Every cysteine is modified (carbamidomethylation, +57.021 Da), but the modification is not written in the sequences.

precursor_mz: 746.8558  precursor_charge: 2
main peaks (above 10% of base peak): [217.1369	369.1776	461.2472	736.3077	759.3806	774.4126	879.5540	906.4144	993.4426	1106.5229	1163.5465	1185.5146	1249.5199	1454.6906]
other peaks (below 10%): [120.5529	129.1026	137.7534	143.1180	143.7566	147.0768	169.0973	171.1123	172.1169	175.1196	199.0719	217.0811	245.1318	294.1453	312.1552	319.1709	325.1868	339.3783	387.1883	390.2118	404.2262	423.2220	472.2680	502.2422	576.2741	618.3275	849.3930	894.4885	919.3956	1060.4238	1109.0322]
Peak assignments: 175.12 y1 +R, 319.17 y3 +GS, 390.21 y4 +A, 461.25 y5 +A, 576.27 y6 +D, 736.31 y7 +C, 849.39 y8 +L, 906.41 y9 +G, 993.44 y10 +S, 1106.52 y11 +L, 1163.55 y12 +G, 217.08 b2 +ES, 387.19 b4 +LG, 199.07 b2-H2O, 312.16 b3-H2O, 369.18 b4-H2O, 143.12 internal LG-CO, 171.11 internal LG
Best hit: ESLGLSGLCDAAGSR (confident)
Mods: only the fixed ones
Formula: C59H101N19O24S
Monoisotopic mass: 1491.6988 Da
Matched intensity: 62%
Bond coverage: 12 of 14
From protein: Anaphase-promoting complex subunit 1 (LOC113503926, A0A7E5WM81)
Residues: 699-713
Species: Trichoplusia ni
Order not shown by the fragments: E1-S2, G13-S14

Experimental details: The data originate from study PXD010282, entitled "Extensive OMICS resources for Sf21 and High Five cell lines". Species listed for the study: Spodoptera frugiperda and Trichoplusia ni. Recorded for this sample: strain: High Five; material: cells; extract: tryptic peptides, high pH reversed-phase prefractionated; method: MaxQuant Andromeda peak list, HCD FTMS. The proteins had been digested by trypsin. Charge deconvolution was applied to those fragments whose charge was readable.